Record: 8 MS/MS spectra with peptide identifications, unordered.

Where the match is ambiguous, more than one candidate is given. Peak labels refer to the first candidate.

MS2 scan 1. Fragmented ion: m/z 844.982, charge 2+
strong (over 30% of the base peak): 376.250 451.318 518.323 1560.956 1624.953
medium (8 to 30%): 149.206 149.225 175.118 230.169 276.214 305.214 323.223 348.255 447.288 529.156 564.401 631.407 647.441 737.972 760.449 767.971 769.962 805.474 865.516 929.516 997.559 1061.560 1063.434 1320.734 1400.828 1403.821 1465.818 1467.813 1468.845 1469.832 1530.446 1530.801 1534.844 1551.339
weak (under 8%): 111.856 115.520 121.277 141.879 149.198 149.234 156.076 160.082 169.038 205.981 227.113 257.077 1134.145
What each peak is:
451.318 → y1 +K(tmtpro)
564.401 → y2 +I
929.516 → y5 +M(ox)AM(ox)
376.250 → b1 +(tmtpro)-A
447.288 → b2 +A
518.323 → b3 +A
631.407 → b4 +L
760.449 → b5 +E
647.441 → y3-CH4SO
865.516 → y5-CH4SO
1061.560 → b8-CH4SO
348.255 → a1
305.214 → tag ion
Possible identities:
* (tmtpro)-AAALEM(ox)AM(ox)IK(tmtpro) - near certain
Calculated mass: 1687.9498 Da
Matched intensity: 34%

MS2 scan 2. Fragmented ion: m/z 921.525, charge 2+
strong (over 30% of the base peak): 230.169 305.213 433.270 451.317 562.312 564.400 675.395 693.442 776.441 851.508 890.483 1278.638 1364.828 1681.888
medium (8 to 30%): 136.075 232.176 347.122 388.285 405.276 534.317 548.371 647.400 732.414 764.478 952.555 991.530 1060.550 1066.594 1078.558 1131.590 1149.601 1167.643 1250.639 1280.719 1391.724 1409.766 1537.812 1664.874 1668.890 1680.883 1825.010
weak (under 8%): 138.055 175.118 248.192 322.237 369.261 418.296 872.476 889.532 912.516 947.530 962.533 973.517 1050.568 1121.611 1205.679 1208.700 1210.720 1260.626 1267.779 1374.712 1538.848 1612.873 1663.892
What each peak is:
451.317 → y1 +K(tmtpro)
564.400 → y2 +L
693.442 → y3 +E
764.478 → y4 +A
851.508 → y5 +S
952.555 → y6 +T
1066.594 → y7 +N
1167.643 → y8 +T
1280.719 → y9 +L
1409.766 → y10 +E
433.270 → b1 +(tmtpro)-Q
562.312 → b2 +E
675.395 → b3 +L
776.441 → b4 +T
890.483 → b5 +N
991.530 → b6 +T
1078.558 → b7 +S
1149.601 → b8 +A
1278.638 → b9 +E
1391.724 → b10 +L
872.476 → b5-H2O
973.517 → b6-H2O
1060.550 → b7-H2O
1131.590 → b8-H2O
1260.626 → b9-H2O
405.276 → a1
534.317 → a2
647.400 → a3
1050.568 → a7
1250.639 → a9
912.516 → parent-H2O 2+
305.213 → tag ion
Possible identities:
* (tmtpro)-QELTNTSAELK(tmtpro) - near certain
Calculated mass: 1841.0391 Da
Matched intensity: 69%

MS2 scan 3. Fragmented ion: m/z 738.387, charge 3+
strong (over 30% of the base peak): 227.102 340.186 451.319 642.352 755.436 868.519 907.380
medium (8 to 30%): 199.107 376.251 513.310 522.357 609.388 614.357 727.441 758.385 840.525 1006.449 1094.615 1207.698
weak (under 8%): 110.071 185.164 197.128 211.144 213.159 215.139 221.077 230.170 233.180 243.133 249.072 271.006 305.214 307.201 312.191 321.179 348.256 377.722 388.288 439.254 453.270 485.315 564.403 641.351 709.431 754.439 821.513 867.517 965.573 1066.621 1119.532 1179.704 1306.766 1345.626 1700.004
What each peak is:
451.319 → y1 +K[+304.2071]
522.357 → y2 +A
609.388 → y3 +S
758.385 → y4 +C[+45.9877]
907.380 → y5 +C[+45.9877]
1006.449 → y6 +V
1119.532 → y7 +L
1345.626 → y9 +PE
376.251 → b1 +[+304.2071]-A
513.310 → b2 +H
642.352 → b3 +E
755.436 → b4 +I
868.519 → b5 +L
965.573 → b6 +P
1094.615 → b7 +E
1207.698 → b8 +L
1306.766 → b9 +V
348.256 → a1
485.315 → a2
614.357 → a3
727.441 → a4
840.525 → a5
1066.621 → a7
1179.704 → a8
185.164 → int. LV-CO
199.107 → int. PE-CO
211.144 → int. LP
213.159 → int. LV
215.139 → int. EI-CO
221.077 → int. VC[+45.9877]-CO
227.102 → int. PE
243.133 → int. EI
249.072 → int. VC[+45.9877]
340.186 → int. LPE
439.254 → int. PELV
453.270 → int. EILP
110.071 → immonium H
305.214 → tag ion
Possible identities:
* [+304.2071]-AHEILPELVC[+45.9877]C[+45.9877]SAK[+304.2071] - very likely

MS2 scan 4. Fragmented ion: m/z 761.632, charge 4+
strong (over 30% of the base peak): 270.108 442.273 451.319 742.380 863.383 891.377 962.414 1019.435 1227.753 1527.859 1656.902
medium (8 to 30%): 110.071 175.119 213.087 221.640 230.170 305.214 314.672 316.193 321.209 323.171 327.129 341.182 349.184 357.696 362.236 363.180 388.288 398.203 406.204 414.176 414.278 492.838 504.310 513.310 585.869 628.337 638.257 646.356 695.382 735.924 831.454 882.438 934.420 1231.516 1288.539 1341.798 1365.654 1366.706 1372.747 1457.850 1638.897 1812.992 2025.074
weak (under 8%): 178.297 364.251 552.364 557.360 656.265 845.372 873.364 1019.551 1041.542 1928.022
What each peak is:
451.319 → y1 +K[+304.2071]
492.838 → y3 2+ +TK[+304.2071]
557.360 → y4 2+ +E
585.869 → y5 2+ +G
1227.753 → y6 +G
1341.798 → y7 +N
735.924 → y8 2+ +E
1527.859 → y9 +G
1656.902 → y10 +E
1812.992 → y12 +GV
1928.022 → y13 +D
2025.074 → y14 +P
1041.542 → y15 2+ +G
442.273 → b1 +[+304.2071]-H
221.640 → b1 2+
513.310 → b2 +A
628.337 → b3 +D
314.672 → b3 2+
742.380 → b4 +N
891.377 → b5 +C[+45.9877]
962.414 → b6 +A
1019.435 → b7 +G
1231.516 → b9 +PD
1288.539 → b10 +G
1638.897 → y10-H2O
363.180 → b4-NH3 2+
873.364 → b5-H2O
414.278 → a1
863.383 → a5
934.420 → a6
213.087 → int. PD
270.108 → int. GPD
327.129 → int. GPDG
110.071 → immonium H
305.214 → tag ion
Possible identities:
* [+304.2071]-HADNC[+45.9877]AGPDGVEGENGGETK[+304.2071]K[+304.2071] - very likely

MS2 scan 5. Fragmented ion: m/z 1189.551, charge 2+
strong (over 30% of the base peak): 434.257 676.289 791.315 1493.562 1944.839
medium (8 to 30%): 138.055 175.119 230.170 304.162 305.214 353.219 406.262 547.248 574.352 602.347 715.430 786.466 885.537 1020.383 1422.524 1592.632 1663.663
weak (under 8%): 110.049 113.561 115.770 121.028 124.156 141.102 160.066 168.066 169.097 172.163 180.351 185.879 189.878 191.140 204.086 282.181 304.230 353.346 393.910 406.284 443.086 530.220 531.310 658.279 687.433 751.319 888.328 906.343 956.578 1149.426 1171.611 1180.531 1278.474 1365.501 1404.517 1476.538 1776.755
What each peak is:
175.119 → y1 +R
304.162 → y2 +E
547.248 → y4 +NE
676.289 → y5 +E
791.315 → y6 +D
906.343 → y7 +D
1020.383 → y8 +N
1149.426 → y9 +E
1278.474 → y10 +E
1365.501 → y11 +S
1422.524 → y12 +G
1493.562 → y13 +A
1592.632 → y14 +V
1663.663 → y15 +A
1776.755 → y16 +L
1944.839 → y18 +PA
434.257 → b1 +(tmtpro)-E
531.310 → b2 +P
602.347 → b3 +A
715.430 → b4 +L
786.466 → b5 +A
885.537 → b6 +V
956.578 → b7 +A
530.220 → y4-NH3
658.279 → y5-H2O
888.328 → y7-H2O
1404.517 → y12-H2O
1476.538 → y13-NH3
406.262 → a1
574.352 → a3
687.433 → a4
141.102 → int. PA-CO
169.097 → int. PA
282.181 → int. PAL
353.219 → int. PALA
305.214 → tag ion
Possible identities:
* (tmtpro)-EPALAVAGSEENDDENEER - near certain
Calculated mass: 2377.0842 Da
Matched intensity: 87%

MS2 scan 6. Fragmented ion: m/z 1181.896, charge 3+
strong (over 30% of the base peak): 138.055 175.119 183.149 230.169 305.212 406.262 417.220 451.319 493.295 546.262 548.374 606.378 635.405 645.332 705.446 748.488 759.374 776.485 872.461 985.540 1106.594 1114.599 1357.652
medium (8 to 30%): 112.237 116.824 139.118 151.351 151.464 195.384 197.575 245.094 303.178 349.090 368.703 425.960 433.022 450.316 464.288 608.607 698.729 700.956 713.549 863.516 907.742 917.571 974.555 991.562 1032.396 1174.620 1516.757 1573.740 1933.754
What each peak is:
175.119 → y1 +R
303.178 → y2 +Q
417.220 → y3 +N
546.262 → y4 +E
645.332 → y5 +V
759.374 → y6 +N
872.461 → y7 +L
985.540 → y8 +L
406.262 → b1 +[+304.2071]-T
493.295 → b2 +S
606.378 → b3 +L
705.446 → b4 +V
776.485 → b5 +A
863.516 → b6 +S
1106.594 → b8 +QD
974.555 → b7-NH3
748.488 → a5
305.212 → tag ion
Possible identities:
* [+304.2071]-TSLVASQDC[+45.9877]TPLGSNM[+15.9949]SDQEQLLNVENQR - very likely

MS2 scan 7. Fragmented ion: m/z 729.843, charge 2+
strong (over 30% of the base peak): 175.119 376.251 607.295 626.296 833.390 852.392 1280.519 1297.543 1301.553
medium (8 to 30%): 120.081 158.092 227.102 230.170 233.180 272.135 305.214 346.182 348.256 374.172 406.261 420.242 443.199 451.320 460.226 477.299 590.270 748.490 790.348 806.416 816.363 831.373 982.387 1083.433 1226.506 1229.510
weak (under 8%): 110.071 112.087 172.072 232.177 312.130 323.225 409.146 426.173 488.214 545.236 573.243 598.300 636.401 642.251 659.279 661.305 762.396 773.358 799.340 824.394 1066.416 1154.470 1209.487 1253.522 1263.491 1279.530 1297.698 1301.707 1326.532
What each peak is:
175.119 → y1 +R
346.182 → y3 +GN
460.226 → y4 +N
607.295 → y5 +F
833.390 → y7 +PE
982.387 → y8 +C[+45.9877]
1083.433 → y9 +T
376.251 → b1 +[+304.2071]-A
477.299 → b2 +T
626.296 → b3 +C[+45.9877]
852.392 → b5 +PE
158.092 → y1-NH3
272.135 → y2-NH3
443.199 → y4-NH3
590.270 → y5-NH3
816.363 → y7-NH3
1066.416 → y9-NH3
348.256 → a1
598.300 → a3
824.394 → a5
172.072 → int. NG
227.102 → int. PE
374.172 → int. PEF
488.214 → int. PEFN
545.236 → int. PEFNG
659.279 → int. PEFNGN
112.087 → immonium R-NH3
120.081 → immonium F
305.214 → tag ion
Possible identities:
* [+304.2071]-ATC[+45.9877]PEFNGNR - very likely

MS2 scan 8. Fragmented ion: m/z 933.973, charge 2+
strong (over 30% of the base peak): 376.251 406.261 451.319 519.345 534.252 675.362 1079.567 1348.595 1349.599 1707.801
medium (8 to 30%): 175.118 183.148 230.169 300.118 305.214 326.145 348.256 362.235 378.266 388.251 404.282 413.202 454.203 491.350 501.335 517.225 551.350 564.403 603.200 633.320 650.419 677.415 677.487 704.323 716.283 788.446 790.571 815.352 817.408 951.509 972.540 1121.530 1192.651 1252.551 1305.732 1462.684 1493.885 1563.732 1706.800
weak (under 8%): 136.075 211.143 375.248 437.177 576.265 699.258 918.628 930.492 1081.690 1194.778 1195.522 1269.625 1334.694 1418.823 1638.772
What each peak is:
175.118 → y1 +R
534.252 → y4 +PIC[+45.9877]
633.320 → y5 +V
1348.595 → y12
406.261 → b1 +[+304.2071]-T
519.345 → b2 +L
972.540 → b7
1121.530 → b8 +C[+45.9877]
517.225 → y4-NH3
501.335 → b2-H2O
378.266 → a1
491.350 → a2
326.145 → int. PGGN
454.203 → int. PGGNQ
603.200 → int. PGGNQC[+45.9877]
305.214 → tag ion
Possible identities:
* [+304.2071]-TLPGGNQC[+45.9877]IVPIC[+45.9877]R - very likely

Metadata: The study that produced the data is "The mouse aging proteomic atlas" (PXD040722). Species of origin: Mus musculus. Proteolytic enzyme: trypsin. The instrument in this experiment was Orbitrap Fusion Lumos.